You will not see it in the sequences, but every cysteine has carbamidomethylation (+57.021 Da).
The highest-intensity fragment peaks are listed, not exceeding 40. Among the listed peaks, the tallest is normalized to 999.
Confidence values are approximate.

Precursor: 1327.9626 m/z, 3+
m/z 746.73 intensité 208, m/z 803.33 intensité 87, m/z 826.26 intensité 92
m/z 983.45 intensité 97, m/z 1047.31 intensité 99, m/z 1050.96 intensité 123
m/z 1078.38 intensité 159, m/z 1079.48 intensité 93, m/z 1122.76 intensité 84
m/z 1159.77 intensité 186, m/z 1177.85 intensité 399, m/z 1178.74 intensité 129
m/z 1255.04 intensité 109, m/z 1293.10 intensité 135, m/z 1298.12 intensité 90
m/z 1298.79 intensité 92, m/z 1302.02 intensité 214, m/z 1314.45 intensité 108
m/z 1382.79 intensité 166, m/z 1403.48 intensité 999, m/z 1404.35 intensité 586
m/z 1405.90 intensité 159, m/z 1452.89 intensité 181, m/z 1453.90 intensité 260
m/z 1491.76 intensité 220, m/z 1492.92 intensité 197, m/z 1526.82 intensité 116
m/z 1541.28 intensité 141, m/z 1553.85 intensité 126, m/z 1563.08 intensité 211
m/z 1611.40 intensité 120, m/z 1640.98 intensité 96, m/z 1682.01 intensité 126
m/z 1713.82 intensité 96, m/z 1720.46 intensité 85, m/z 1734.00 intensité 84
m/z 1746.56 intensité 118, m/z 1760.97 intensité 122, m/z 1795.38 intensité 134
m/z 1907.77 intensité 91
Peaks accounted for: none made
What it could be: unassigned
Observed mass: 3980.866 Da

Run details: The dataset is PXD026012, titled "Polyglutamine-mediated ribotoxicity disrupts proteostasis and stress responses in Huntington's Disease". Species in the dataset: Homo sapiens and Mus musculus. The study asks how polyglutamine-expanded huntingtin disrupts translation, leading to ribosome pausing, collisions and eIF5A depletion in Huntington's disease models. Proteomics was done on isolated polysomes, including RNase-digested polysomes, and on detergent-resistant aggregate fractions from HD mouse brain and cultured cells. Sample details: method: CID, ion trap MS/MS peak list (MaxQuant). The digest was prepared with trypsin. MS2 resolution: low (0.5 m/z tolerance).